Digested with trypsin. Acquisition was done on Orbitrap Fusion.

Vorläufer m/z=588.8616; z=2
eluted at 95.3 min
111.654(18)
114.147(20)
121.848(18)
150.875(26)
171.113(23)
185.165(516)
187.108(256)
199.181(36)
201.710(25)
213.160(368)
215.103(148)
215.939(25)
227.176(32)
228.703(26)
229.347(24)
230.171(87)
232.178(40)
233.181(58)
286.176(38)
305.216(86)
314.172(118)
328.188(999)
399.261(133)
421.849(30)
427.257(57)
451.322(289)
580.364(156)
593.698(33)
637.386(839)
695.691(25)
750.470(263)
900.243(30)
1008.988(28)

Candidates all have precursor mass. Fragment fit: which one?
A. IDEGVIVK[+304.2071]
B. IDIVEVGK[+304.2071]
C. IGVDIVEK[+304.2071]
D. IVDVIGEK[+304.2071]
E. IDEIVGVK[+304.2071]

D

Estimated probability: 99%
Peak assignments:
m/z 171.113: internal-IG
m/z 185.165: a2+
m/z 187.108: internal-VD-CO
m/z 213.160: b2+
m/z 215.103: internal-VD
m/z 305.216: whole tag
m/z 314.172: internal-VDV
m/z 328.188: b3+
m/z 399.261: a4+
m/z 427.257: b4+
m/z 451.322: y1+
m/z 580.364: y2+
m/z 637.386: y3+
m/z 750.470: y4+